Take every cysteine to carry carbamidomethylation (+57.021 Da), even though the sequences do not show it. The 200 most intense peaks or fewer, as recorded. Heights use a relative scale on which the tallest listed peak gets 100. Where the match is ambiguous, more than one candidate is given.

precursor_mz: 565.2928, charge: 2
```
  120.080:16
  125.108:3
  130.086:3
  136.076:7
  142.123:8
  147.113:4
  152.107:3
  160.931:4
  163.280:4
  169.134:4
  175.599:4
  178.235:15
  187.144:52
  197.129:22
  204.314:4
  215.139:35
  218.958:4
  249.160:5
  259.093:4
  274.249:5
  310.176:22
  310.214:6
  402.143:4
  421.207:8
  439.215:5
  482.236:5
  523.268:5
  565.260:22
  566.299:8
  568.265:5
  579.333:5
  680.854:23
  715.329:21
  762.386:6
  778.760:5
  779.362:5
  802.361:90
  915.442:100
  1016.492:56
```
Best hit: LTLSFEEYK (very high)
Mods: none
Calculated mass: 1128.5703 Da
Precursor mass error: +0.7 ppm
Intensity explained: 75%
Bond coverage: 8 of 8
Residues the ladder does not order: none
Annotated peaks:
147.113: y1
310.176: y2
439.215: y3
568.265: y4
715.329: y5
802.361: y6
915.442: y7
1016.492: y8
215.139: b2
130.086: y1-NH3
421.207: y3-H2O
197.129: b2-H2O
310.214: b3-H2O
187.144: a2
259.093: internal-EE
120.080: immonium F
136.076: immonium Y

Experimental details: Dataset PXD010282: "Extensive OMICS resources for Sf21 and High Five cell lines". The study covers Spodoptera frugiperda and Trichoplusia ni. Sample details: strain: High Five; material: cells; extract: tryptic peptides, high pH reversed-phase prefractionated; method: MaxQuant Andromeda peak list, HCD FTMS. Protease for the digest: trypsin. Fragment peaks have been charge-reduced to 1+ wherever their charge could be determined.